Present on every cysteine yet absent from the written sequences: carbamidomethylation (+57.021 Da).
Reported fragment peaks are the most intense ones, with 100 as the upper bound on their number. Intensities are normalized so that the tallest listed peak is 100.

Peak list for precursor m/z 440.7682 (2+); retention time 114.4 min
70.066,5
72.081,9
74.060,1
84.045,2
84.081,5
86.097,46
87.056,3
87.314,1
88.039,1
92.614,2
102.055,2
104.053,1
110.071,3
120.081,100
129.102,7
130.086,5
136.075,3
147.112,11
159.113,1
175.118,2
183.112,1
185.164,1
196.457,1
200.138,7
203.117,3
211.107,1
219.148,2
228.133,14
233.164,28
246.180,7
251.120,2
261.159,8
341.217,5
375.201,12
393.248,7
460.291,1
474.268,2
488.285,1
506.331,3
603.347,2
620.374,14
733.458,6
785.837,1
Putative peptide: FLNIFVK, probability 0.99
Modified residues: none
Formula: C45H69N9O9
Theoretical neutral mass: 879.5218 Da
Precursor error: +0.0 ppm
Matched intensity: 89%
Bond coverage: 6 of 6
Protein: protein-arginine deiminase (PADI1, A0A671YIK1)
Position in protein: 245-251
Measured neutral mass: 879.522 Da
Assigned peaks:
72.081 → Imm-V
84.081 → Imm-K-NH3
86.097 → Imm-L/I
87.056 → Imm-N
120.081 → Imm-F
129.102 → y1-H2O
130.086 → y1-NH3
147.112 → y1
200.138 → LN-CO internal
228.133 → LN internal
233.164 → a2
246.180 → y2
261.159 → b2
341.217 → LNI internal
375.201 → b3
393.248 → y3
460.291 → a4
474.268 → NIFV internal
488.285 → b4
506.331 → y4
603.347 → y5-NH3
620.374 → y5
733.458 → y6

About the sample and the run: Species: Sparus aurata. Sample conditions: material: skin mucus; treatment: repeated net-handling. Proteolysis: trypsin. Spectra from Q Exactive.